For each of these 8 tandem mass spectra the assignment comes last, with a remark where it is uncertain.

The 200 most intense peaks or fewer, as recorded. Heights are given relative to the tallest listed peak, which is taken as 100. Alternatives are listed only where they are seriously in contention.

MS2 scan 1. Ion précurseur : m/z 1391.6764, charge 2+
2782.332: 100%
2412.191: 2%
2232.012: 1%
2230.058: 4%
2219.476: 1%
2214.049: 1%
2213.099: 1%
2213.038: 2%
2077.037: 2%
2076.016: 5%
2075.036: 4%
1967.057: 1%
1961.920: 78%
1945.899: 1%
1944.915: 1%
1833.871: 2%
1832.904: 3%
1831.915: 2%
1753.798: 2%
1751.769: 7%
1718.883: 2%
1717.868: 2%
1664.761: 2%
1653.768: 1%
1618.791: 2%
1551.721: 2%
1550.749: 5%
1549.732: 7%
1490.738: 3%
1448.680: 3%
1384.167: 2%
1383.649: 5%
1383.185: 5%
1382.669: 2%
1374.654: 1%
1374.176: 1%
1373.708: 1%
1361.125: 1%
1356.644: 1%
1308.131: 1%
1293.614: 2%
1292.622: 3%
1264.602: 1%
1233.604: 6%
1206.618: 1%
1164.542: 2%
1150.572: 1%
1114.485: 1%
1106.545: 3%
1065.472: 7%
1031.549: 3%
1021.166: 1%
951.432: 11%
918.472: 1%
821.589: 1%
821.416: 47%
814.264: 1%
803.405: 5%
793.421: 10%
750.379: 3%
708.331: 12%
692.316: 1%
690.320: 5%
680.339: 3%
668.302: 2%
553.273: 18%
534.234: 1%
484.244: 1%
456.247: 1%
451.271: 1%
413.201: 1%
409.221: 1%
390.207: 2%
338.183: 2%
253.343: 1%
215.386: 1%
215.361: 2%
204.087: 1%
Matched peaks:
390.207,y3 +SQR
553.273,y4 +Y
668.302,y5 +D
951.432,y7 +PW
1065.472,y8 +N
1164.542,y9 +V
1292.622,y10 +Q
1448.680,y12 +GV
1549.732,y13 +T
1664.761,y14 +D
1751.769,y15 +S
1961.920,y17 +PI
2075.036,y18 +L
1106.545,y19++ +H
2412.191,y21 +LS
1206.618,y21++
484.244,b5
708.331,b7 +SH
821.416,b8 +L
918.472,b9 +P
1031.549,b10 +I
1233.604,b12 +SD
1490.738,b15 +TGV
1618.791,b16 +Q
1717.868,b17 +V
1831.915,b18 +N
2230.058,b21 +PWD
1374.654,y11-NH3
1944.915,y17-NH3
690.320,b7-H2O
803.405,b8-H2O
2213.038,b21-NH3
456.247,a5
680.339,a7
793.421,a8
1382.669,precursor-H2O++
1383.185,precursor-NH3++
2782.332,precursor
338.183,int LSH
413.201,int PSDL
1718.883,b17 iso1
1832.904,b18 iso1
2214.049,b21-NH3 iso1
Assignment: APSDLSHLPISDTGVQVNPWDYSQR, 0.99
From protein: Protein leg1a (leg1a, A5PF61)

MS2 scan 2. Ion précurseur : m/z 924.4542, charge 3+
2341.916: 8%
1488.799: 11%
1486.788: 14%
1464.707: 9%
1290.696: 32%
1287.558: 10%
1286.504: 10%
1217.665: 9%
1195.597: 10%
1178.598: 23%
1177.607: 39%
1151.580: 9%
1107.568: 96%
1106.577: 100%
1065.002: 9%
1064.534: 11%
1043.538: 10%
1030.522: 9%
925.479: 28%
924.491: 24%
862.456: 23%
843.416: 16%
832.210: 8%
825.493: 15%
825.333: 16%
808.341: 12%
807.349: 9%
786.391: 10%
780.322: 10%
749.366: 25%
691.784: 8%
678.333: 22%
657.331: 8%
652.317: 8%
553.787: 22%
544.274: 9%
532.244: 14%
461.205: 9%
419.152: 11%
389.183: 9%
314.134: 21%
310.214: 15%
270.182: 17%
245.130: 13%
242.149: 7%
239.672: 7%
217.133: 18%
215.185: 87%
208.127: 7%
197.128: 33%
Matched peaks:
678.333,y6
749.366,y7 +A
862.456,y8 +L
1106.577,y10 +PF
553.787,y10++
1177.607,y11 +A
1290.696,y12 +I
1486.788,y14 +PV
825.333,b7
310.214,int PVI
314.134,int PTD
461.205,int FPTD
544.274,int PFLAD
Assignment: QYVDDGFPTDFPVIAPFLADIDTSK, 0.90
From protein: Nidogen-2 isoform X1 (nid2a, A0A8M2BH70)

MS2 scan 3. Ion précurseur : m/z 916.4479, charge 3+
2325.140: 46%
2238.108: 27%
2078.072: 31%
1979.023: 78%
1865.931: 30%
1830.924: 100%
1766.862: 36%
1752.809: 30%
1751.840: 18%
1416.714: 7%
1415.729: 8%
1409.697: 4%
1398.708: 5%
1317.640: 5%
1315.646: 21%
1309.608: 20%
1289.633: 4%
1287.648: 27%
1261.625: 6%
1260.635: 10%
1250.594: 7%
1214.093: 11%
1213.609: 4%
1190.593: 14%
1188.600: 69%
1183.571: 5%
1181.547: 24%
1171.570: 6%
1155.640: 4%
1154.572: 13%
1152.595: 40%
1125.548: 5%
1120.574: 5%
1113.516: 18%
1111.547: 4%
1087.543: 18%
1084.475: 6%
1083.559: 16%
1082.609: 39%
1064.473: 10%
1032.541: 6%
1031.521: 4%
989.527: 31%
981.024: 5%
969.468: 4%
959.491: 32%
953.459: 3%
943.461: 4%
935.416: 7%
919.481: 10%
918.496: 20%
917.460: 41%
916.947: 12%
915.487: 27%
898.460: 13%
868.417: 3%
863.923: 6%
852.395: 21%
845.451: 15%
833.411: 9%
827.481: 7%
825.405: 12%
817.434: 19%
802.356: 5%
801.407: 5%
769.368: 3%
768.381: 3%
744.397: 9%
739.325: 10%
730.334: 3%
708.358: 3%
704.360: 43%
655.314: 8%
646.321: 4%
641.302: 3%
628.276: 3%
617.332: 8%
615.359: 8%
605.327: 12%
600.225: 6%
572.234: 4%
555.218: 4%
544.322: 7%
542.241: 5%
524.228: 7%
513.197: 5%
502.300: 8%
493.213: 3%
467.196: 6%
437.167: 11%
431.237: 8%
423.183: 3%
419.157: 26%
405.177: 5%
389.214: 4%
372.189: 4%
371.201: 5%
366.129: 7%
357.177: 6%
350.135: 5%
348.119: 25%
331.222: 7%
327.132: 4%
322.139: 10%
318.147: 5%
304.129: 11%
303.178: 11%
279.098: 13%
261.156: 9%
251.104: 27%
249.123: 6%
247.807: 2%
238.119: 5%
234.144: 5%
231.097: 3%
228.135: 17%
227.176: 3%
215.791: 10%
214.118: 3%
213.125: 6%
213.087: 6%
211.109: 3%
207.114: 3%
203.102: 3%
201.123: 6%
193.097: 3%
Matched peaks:
331.222,y2 +RR
1155.640,y10
704.360,y12++ +HD
833.411,y14++ +EE
1766.862,y15 +T
1865.931,y16 +V
1979.023,y17 +L
2078.072,y18 +V
2238.108,y19 +C(cam)
2325.140,y20 +S
1213.609,y21++ +T
322.139,b3 +SSF
423.183,b4 +T
739.325,b13++
655.314,y5-NH3
981.024,y17-H2O++
1154.572,y20-NH3++
304.129,b3-H2O
405.177,b4-H2O
730.334,b13-H2O++
Assignment: SSFTSC(cam)VLVTEEHDTAIVVEPDRR, 0.90
From protein: Fructose-1,6-bisphosphatase 1a isoform X1 (fbp1a, A0AC58JHQ4)

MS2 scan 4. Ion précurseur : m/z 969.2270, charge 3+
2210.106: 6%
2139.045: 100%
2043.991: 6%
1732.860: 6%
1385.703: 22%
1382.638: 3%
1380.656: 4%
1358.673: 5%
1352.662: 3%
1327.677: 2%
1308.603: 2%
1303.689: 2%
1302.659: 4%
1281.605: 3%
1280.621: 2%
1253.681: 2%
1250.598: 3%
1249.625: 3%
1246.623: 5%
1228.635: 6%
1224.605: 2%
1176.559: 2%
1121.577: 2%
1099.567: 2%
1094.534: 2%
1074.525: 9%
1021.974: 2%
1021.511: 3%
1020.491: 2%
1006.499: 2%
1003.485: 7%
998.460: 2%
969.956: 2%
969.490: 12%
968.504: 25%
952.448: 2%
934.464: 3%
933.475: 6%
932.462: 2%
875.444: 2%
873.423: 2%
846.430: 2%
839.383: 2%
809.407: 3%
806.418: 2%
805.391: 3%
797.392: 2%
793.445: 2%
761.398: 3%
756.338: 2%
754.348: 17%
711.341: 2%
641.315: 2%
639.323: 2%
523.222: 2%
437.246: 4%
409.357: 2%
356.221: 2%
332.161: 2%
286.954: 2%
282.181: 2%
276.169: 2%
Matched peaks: no assignments
Assignment: no reliable match

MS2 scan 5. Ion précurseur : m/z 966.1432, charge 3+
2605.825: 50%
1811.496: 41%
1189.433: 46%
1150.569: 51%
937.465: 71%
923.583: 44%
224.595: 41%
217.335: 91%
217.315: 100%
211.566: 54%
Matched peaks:
937.465,y9
1150.569,y12 +GGV
Assignment: NMITGTSQADC(cam)AVLIVAGGVGEFEAGISK via the M+1 peak, 0.30; or QRSPQC(cam)SETLHAHLDIWKSAAWM(ox)K, 0.10
More than one sequence is compatible with the scan.

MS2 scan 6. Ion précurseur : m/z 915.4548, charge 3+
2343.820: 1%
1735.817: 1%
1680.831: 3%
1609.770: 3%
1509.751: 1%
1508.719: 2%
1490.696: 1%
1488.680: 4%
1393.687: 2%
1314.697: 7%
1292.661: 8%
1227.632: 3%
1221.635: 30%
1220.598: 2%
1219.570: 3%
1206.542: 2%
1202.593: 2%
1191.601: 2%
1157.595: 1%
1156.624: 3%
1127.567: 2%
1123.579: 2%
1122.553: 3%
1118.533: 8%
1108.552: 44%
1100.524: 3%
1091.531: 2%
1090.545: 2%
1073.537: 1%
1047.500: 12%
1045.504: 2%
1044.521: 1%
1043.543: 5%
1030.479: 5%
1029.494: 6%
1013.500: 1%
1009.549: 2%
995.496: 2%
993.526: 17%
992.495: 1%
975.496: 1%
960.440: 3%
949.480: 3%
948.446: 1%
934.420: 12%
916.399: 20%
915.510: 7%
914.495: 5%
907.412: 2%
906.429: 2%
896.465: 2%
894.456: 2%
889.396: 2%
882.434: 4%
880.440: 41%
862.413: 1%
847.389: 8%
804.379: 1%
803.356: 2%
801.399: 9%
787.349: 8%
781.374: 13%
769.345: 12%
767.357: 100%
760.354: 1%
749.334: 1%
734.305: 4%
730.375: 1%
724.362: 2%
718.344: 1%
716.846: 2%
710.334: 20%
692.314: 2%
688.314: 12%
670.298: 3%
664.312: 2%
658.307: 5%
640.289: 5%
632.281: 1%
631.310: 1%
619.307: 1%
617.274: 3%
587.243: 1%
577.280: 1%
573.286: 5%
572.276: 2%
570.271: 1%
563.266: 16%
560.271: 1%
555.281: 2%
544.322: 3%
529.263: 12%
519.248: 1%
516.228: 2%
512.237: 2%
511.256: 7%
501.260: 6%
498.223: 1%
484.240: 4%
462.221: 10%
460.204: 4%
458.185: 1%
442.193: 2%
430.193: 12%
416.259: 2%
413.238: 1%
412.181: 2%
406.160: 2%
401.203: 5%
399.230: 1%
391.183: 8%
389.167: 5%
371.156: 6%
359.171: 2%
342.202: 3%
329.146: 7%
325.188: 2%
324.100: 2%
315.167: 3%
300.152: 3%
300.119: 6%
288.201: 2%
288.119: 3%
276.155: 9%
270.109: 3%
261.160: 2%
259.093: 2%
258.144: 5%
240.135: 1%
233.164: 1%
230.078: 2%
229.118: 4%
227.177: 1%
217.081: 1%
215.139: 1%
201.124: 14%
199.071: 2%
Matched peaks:
862.413,y7
560.271,b7
631.310,b8 +A
688.314,b9 +G
801.399,b10 +L
1127.567,b23++
907.412,y16-NH3++
Assignment: TAASATGAGLISAAALTFC(cam)FKKDNDDK, 0.20; or NLSQGERHHSRASTRPVNSDPGSVR, 0.10
More than one sequence is compatible with the scan.

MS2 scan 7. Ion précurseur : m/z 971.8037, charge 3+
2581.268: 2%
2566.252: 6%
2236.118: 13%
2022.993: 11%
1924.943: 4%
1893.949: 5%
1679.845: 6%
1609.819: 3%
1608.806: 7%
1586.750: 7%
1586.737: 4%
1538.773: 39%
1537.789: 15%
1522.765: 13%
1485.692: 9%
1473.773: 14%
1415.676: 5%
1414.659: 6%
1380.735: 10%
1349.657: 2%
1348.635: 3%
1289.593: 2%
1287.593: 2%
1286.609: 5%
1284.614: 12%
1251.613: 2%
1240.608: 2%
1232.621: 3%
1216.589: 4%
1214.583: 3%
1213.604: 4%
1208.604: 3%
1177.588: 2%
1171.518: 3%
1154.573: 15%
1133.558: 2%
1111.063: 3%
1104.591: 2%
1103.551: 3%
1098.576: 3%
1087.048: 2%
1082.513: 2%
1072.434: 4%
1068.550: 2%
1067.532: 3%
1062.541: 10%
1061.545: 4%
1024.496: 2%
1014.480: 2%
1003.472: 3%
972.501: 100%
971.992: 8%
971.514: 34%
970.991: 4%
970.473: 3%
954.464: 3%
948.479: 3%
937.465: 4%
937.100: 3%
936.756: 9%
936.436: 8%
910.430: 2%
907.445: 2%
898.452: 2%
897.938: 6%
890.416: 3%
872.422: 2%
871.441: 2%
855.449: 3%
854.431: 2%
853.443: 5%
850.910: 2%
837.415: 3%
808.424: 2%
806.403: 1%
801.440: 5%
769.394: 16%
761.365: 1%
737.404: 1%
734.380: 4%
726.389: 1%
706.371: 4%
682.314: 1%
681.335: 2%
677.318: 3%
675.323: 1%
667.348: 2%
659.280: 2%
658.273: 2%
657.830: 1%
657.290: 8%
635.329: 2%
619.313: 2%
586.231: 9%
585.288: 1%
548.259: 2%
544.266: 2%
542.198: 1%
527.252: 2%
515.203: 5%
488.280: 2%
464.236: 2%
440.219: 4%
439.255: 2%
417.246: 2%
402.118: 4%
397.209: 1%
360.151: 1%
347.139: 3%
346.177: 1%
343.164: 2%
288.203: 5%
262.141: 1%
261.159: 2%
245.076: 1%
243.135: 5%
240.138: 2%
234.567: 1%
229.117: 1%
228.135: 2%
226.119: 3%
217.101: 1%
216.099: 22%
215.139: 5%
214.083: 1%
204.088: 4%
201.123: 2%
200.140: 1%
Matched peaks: no assignments
Assignment: no reliable match

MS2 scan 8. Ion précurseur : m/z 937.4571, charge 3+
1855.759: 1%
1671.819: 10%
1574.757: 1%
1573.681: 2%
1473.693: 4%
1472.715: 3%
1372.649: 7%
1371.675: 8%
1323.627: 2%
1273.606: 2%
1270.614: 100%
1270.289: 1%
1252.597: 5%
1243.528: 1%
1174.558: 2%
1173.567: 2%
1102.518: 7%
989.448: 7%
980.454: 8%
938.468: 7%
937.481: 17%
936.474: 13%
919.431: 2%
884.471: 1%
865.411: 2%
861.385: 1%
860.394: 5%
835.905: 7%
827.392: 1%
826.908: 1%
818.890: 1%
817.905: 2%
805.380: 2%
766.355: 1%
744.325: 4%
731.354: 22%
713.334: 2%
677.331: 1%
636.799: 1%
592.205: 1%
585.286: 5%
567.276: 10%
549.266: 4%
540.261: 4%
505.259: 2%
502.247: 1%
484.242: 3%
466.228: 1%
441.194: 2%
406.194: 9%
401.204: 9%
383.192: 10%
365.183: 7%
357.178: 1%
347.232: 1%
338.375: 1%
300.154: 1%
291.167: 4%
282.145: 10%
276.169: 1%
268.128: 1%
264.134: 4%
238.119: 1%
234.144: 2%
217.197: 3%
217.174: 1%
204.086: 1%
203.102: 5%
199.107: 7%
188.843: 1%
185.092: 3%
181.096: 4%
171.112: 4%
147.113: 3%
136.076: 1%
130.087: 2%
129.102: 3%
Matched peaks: no assignments
Assignment: unassigned

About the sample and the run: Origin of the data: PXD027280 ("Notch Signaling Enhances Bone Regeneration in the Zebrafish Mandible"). Taxonomy: Danio rerio. Cleavage enzyme: trypsin. Which instrument? Q Exactive HF. Processing: isotope clusters collapsed and converted to charge 1; other peaks left as measured.